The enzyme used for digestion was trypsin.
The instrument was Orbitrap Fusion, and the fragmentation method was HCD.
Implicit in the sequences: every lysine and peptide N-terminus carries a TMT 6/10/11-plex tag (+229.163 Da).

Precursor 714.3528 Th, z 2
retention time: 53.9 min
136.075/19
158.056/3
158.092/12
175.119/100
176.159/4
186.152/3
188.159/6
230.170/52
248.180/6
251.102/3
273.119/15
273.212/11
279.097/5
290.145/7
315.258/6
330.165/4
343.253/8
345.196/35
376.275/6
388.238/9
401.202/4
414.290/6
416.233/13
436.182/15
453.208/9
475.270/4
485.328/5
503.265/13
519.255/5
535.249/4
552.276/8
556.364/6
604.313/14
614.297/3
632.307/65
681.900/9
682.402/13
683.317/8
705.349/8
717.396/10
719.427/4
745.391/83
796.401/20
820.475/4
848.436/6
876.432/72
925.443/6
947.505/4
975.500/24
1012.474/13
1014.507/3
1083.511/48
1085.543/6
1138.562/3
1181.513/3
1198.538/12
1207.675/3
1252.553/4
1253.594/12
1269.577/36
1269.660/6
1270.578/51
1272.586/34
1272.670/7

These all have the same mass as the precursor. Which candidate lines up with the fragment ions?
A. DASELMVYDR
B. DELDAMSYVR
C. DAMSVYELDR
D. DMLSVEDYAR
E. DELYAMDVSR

Answer: A

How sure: almost certain, 99%
Peak annotations:
175.119,y1
745.391,b5
876.432,b6
632.307,b4
230.170,intact tag
1083.511,y9
345.196,b1
975.500,b7
796.401,y6
136.075,immonium Y
436.182,y3-NH3
273.119,y2-NH3
604.313,a4
503.265,b3
1012.474,y8
416.233,b2
1253.594,b9
158.092,y1-NH3
717.396,a5
388.238,a2
453.208,y3
552.276,y4
705.349,p-H2O++
683.317,y5
290.145,y2
848.436,a6
925.443,y7
279.097,internal-YD
475.270,a3
947.505,a7
535.249,y4-NH3
401.202,internal-ASEL
330.165,internal-SEL
614.297,b4-H2O
1138.562,b8
251.102,internal-YD-CO